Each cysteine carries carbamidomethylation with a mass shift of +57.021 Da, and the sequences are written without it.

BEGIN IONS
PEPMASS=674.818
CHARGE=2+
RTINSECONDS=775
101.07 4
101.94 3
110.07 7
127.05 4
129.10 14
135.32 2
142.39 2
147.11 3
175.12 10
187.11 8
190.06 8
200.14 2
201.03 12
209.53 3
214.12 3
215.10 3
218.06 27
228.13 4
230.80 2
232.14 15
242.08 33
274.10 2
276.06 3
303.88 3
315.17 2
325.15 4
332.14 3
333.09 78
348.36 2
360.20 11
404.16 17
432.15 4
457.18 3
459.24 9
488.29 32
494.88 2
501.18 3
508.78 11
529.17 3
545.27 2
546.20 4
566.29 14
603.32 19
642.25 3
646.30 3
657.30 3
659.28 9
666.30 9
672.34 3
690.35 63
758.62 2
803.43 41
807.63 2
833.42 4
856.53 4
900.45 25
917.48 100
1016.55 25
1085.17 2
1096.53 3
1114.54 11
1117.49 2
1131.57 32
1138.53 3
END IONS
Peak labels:
  175.12 y(1) +R
  232.14 y(2) +G
  360.20 y(3) +Q
  488.29 y(4) +K
  603.32 y(5) +D
  690.35 y(6) +S
  803.43 y(7) +L
  917.48 y(8) +N
  459.24 y(8)^2
  1016.55 y(9) +V
  508.78 y(9)^2
  1131.57 y(10) +D
  566.29 y(10)^2
  646.30 y(11)^2 +C
  218.06 b(2) +GC
  333.09 b(3) +D
  432.15 b(4) +V
  546.20 b(5) +N
  659.28 b(6) +L
  1117.49 b(10)
  672.34 y(6)-H2O
  900.45 y(8)-NH3
  1114.54 y(10)-NH3
  529.17 b(5)-NH3
  642.25 b(6)-NH3
  190.06 a(2)
  404.16 a(4)
  666.30 p-NH3^2
  187.11 DV-CO internal
  200.14 NL-CO internal
  214.12 VN internal
  215.10 DV internal
  228.13 NL internal
  276.06 CD internal
  315.17 NLS internal
  101.07 Q immonium
Assignment: GCDVNLSDKQGR, probability 99%
Modified residues: only the fixed ones
Matched intensity: 83%
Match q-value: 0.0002
From protein: Protein TANC1 (TANC1, Q9C0D5)
Residues: 1135-1146
Stretches of unproven order: none

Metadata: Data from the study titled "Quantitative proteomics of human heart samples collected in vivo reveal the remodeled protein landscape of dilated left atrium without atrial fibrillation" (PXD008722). The material is from Homo sapiens. Tissue homogenized, TCA precipitated, reduced/alkylated, Lys-C/trypsin in-solution digest, C18 SepPak desalting, high-pH reversed-phase prefractionation into 12 fractions; nano-LC C18 1 h gradient, Q Exactive HF, positive ESI, data-dependent Top12 HCD. Recorded for this sample: material: right atrium biopsy; clinical group: mitral valve regurgitation; fraction: 11. Enzymatic digestion was performed using trypsin. Fragmentation was done with HCD.